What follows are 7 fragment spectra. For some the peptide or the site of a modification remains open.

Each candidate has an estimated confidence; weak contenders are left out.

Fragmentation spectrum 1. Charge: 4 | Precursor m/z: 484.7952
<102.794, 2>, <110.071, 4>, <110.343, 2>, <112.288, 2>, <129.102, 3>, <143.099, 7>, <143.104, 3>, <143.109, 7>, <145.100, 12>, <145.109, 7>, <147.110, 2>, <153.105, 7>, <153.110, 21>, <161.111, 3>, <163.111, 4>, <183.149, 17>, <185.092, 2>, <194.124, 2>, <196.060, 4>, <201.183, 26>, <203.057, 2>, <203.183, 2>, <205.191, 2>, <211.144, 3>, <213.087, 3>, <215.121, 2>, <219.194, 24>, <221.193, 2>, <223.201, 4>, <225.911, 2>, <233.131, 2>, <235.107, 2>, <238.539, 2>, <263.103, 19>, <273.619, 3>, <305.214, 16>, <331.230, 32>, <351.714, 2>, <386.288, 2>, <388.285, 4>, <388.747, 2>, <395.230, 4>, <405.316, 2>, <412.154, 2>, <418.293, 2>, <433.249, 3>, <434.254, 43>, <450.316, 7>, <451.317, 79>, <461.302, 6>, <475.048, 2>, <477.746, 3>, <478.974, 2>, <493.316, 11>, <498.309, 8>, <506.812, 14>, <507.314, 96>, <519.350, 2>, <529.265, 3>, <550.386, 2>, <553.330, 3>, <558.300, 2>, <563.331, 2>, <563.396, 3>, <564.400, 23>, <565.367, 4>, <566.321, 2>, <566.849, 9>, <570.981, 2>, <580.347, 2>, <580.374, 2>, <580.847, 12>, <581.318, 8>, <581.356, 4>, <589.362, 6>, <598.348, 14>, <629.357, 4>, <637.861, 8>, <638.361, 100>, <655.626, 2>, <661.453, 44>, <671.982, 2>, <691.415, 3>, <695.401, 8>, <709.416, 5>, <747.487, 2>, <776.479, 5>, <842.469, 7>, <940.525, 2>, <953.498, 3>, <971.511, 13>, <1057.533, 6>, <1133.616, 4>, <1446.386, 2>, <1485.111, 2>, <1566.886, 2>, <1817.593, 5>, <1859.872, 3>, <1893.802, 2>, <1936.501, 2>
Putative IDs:
  [iTRAQ8plex]-EFK[iTRAQ8plex]FDPLK[iTRAQ8plex] (99%)
Fragment assignments: {"183.15": "PL-CO internal", "185.09": "DP-CO internal", "211.14": "PL internal", "213.09": "DP internal", "235.11": "FD-CO internal", "263.10": "FD internal", "305.21": "intact tag", "331.23": "y3++", "388.75": "y4++", "434.25": "b1", "451.32": "y1", "498.31": "b3-H2O++", "507.31": "b3++", "553.33": "a2", "564.40": "y2", "580.37": "FK[iTRAQ8plex] internal", "580.85": "b4++", "581.32": "b2", "581.36": "b4++ 13C", "629.36": "b5-H2O++", "638.36": "b5++", "661.45": "y3", "695.40": "K[iTRAQ8plex]FD internal", "776.48": "y4", "842.47": "FK[iTRAQ8plex]FD internal"}

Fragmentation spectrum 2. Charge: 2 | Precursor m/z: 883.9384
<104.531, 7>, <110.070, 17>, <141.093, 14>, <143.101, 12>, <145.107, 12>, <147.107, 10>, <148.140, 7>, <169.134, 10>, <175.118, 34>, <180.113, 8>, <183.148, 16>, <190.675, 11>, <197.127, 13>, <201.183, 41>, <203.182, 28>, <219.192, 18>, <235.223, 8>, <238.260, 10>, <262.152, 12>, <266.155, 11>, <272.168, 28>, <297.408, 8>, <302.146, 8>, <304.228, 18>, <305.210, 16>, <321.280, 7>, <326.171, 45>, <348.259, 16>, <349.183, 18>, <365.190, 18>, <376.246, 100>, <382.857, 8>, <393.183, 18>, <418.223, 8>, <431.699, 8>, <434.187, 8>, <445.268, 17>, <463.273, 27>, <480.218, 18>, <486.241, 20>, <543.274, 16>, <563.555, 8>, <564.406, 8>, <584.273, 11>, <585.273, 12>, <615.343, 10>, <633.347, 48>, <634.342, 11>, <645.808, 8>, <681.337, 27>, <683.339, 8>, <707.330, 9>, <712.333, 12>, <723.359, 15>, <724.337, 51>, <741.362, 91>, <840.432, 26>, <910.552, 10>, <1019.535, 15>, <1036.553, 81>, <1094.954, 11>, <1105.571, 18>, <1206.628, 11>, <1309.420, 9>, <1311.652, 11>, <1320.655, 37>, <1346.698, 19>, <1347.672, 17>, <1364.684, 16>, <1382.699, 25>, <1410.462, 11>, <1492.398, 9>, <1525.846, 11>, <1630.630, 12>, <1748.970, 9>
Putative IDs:
  [iTRAQ8plex]-ASTS[Phospho]PVVPTGHSSR (95%)
Fragment assignments: {"110.07": "imm H", "169.13": "PV-CO internal", "175.12": "y1", "197.13": "PV internal", "262.15": "y2", "305.21": "intact tag", "348.26": "a1", "349.18": "y3", "376.25": "b1", "393.18": "PTGH internal", "445.27": "b2-H2O", "463.27": "b2", "480.22": "PTGHS internal", "486.24": "y4", "633.35": "b4-H3PO4", "634.34": "b4-H3PO4 13C", "723.36": "y7-H2O", "724.34": "y7-NH3", "741.36": "y7", "840.43": "y8", "1019.54": "y10-NH3", "1036.55": "y10", "1105.57": "b8-H2O"}

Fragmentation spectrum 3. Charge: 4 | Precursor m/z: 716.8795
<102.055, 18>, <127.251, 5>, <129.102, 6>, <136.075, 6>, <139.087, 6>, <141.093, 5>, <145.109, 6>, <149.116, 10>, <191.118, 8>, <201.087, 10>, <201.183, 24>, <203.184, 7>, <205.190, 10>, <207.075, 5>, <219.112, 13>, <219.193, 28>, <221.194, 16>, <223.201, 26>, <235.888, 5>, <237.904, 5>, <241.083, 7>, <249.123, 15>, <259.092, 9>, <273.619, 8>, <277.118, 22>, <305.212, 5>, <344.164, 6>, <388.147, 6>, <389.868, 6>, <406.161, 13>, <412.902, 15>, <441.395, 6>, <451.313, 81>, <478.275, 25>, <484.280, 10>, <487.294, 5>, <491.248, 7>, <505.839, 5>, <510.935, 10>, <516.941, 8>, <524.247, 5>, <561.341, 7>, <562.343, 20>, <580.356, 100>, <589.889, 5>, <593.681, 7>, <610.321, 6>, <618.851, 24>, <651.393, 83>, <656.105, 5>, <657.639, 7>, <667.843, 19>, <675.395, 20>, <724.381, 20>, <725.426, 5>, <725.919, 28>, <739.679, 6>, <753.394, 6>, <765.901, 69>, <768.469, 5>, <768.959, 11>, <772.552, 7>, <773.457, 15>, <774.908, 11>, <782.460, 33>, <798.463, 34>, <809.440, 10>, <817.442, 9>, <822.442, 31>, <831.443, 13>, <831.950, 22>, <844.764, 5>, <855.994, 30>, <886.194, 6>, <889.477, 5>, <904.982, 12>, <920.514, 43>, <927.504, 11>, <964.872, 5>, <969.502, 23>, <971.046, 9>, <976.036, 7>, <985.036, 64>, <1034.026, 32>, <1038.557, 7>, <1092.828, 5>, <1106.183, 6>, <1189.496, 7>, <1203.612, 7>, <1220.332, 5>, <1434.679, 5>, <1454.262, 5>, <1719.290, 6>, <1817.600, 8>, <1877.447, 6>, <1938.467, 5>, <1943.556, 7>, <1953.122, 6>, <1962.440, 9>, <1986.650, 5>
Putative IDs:
  [iTRAQ8plex]-S[Phospho]VSEK[iTRAQ8plex]DLTLFEEFAEK[iTRAQ8plex] (80%)
  [iTRAQ8plex]-SVS[Phospho]EK[iTRAQ8plex]DLTLFEEFAEK[iTRAQ8plex] (15%)
The fragments leave the site open.
Fragment assignments under the best match: {"102.06": "imm E", "191.12": "FA-CO internal", "201.09": "AE internal", "219.11": "FA internal", "241.08": "EE-H2O internal", "249.12": "FE-CO internal", "259.09": "EE internal", "277.12": "FE internal", "305.21": "intact tag", "388.15": "FEE-H2O internal", "406.16": "FEE internal", "451.31": "y1", "491.25": "TLFE internal", "561.34": "b5-H3PO4++", "562.34": "y2-H2O", "580.36": "y2", "610.32": "b5++", "618.85": "b6-H3PO4++", "651.39": "y3", "667.84": "b6++", "675.40": "b7-H3PO4++", "724.38": "b7++", "725.92": "b8-H3PO4++", "774.91": "b8++", "782.46": "b9-H3PO4++", "798.46": "y4", "822.44": "b9-H2O++", "831.44": "b9++", "831.95": "b9++ 13C", "855.99": "b10-H3PO4++", "904.98": "b10++", "920.51": "b11-H3PO4++", "927.50": "y5", "969.50": "b11++", "985.04": "b12-H3PO4++", "1034.03": "b12++", "1203.61": "y7"}

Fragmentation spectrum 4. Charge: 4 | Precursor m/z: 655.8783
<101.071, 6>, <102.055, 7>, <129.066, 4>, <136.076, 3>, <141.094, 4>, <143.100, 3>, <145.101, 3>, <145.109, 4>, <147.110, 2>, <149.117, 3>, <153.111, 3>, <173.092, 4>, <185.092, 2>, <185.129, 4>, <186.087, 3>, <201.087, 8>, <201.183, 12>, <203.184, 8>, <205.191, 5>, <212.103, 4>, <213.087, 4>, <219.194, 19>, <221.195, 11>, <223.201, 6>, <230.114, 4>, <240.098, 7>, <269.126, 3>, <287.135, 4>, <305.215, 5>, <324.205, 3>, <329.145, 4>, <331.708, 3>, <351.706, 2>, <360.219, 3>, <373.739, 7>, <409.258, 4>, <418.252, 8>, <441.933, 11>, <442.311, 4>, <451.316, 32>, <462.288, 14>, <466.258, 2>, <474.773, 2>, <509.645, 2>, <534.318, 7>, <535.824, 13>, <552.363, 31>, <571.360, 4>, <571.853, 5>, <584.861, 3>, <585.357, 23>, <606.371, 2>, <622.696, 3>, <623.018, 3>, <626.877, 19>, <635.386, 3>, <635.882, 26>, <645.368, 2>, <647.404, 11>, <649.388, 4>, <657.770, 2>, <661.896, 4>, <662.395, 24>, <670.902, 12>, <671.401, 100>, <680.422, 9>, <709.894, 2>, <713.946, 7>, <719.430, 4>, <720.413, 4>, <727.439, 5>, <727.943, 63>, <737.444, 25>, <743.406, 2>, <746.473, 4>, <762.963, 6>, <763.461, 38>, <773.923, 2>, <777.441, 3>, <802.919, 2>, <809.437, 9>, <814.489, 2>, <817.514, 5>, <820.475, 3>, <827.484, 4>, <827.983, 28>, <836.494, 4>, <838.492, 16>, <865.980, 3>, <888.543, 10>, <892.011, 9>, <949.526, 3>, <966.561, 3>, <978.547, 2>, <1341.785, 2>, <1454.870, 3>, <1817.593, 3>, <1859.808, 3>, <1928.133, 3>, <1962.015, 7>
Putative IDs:
  [iTRAQ8plex]-K[iTRAQ8plex]ADFVTALAEQTGQTK[iTRAQ8plex] (99%)
Fragment assignments: {"101.07": "imm Q", "102.06": "imm E", "173.09": "TA internal", "185.13": "AL internal", "186.09": "GQ internal", "201.09": "AE internal", "212.10": "QT-H2O internal", "230.11": "QT internal", "269.13": "QTG-H2O internal", "287.14": "QTG internal", "305.22": "intact tag", "329.15": "AEQ internal", "331.71": "y3-H2O++", "360.22": "y4-H2O++", "451.32": "y1", "462.29": "b3++", "474.77": "y6-H2O++", "535.82": "b4++", "552.36": "y2", "585.36": "b5++", "626.88": "b6-H2O++", "635.88": "b6++", "671.40": "b7++", "680.42": "y3", "719.43": "y4-H2O", "720.41": "y4-NH3", "727.94": "b8++", "737.44": "y4", "763.46": "b9++", "820.48": "y5-H2O", "827.98": "b10++", "838.49": "y5", "892.01": "b11++", "949.53": "y6-NH3", "1341.79": "b7", "1454.87": "b8"}

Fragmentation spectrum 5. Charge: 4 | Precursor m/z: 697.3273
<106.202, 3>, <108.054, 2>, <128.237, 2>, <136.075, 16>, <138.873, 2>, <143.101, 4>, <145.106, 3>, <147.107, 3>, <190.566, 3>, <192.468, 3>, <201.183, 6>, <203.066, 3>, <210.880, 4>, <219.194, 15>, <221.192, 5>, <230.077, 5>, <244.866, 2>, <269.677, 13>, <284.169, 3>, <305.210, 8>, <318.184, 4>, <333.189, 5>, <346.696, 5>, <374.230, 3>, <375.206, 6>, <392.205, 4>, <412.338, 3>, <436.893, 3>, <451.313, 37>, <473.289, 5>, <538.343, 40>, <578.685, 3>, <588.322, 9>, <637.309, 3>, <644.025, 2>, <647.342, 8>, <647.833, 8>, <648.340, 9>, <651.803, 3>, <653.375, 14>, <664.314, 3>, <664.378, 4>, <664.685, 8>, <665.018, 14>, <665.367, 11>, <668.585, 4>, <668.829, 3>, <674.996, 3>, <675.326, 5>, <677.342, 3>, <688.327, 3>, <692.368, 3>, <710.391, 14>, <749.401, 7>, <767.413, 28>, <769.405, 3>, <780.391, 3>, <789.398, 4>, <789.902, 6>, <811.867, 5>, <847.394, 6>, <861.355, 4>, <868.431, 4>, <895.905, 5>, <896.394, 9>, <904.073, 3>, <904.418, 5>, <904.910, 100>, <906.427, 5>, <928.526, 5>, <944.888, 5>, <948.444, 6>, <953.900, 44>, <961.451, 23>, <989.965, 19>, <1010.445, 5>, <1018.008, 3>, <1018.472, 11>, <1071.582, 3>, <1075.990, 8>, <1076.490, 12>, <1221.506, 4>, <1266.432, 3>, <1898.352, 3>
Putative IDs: unknown

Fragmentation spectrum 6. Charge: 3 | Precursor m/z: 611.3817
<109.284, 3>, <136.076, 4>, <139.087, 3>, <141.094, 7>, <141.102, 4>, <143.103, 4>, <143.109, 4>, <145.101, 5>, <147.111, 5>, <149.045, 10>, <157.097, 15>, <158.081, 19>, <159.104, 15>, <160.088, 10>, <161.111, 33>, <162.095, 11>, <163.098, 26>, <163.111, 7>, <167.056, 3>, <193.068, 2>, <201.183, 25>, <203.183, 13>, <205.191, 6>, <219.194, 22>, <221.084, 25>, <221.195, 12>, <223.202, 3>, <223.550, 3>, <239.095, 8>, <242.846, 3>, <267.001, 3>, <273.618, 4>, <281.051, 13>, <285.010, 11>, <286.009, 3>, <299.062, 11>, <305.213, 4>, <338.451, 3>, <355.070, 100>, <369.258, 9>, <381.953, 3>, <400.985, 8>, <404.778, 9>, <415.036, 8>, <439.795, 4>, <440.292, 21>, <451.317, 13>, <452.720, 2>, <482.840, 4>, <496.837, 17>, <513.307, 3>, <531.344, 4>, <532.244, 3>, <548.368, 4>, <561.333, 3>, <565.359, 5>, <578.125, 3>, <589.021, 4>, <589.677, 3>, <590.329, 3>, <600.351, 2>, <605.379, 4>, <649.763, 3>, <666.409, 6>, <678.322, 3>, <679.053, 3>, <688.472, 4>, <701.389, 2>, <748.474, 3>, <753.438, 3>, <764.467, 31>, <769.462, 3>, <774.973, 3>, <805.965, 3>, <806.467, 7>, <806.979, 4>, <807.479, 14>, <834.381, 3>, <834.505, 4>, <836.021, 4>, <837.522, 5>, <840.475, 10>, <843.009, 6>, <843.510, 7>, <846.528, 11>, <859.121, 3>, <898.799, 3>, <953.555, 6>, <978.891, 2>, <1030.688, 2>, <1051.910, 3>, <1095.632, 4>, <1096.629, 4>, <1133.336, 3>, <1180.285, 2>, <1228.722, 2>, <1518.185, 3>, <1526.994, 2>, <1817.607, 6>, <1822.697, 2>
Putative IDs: none found

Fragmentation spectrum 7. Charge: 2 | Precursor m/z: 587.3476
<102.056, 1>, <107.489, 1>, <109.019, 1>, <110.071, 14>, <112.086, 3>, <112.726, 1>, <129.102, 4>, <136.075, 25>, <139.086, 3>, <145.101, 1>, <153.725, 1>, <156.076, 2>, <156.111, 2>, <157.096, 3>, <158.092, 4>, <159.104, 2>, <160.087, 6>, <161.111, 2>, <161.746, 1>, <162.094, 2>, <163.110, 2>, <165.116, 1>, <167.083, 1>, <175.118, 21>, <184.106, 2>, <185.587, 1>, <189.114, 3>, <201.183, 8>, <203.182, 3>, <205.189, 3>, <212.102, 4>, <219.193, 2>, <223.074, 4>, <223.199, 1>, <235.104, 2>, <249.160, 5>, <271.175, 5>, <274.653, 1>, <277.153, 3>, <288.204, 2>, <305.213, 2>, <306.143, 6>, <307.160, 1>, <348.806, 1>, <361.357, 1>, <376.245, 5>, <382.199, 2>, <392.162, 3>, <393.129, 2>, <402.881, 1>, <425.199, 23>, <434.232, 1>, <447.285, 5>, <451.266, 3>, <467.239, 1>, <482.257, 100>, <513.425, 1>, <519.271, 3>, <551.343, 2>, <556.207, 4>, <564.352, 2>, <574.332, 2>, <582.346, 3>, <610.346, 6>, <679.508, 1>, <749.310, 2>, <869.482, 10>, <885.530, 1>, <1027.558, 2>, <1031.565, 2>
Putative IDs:
  [iTRAQ8plex]-AAYIYIR (99%)
Fragment assignments: {"112.09": "imm R-NH3", "136.08": "imm Y", "158.09": "y1-NH3", "175.12": "y1", "271.18": "y2-NH3", "288.20": "y2", "305.21": "intact tag", "376.25": "b1", "434.23": "y3-NH3", "447.29": "b2", "451.27": "y3", "564.35": "y4", "582.35": "a3", "610.35": "b3"}

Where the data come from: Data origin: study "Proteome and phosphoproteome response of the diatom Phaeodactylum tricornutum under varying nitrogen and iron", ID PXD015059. Organism(s): Phaeodactylum tricornutum. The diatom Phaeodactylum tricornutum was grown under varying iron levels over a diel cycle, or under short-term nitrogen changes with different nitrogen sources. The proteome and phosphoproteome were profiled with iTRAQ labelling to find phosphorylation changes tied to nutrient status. Analysis was carried out on LTQ Orbitrap Velos.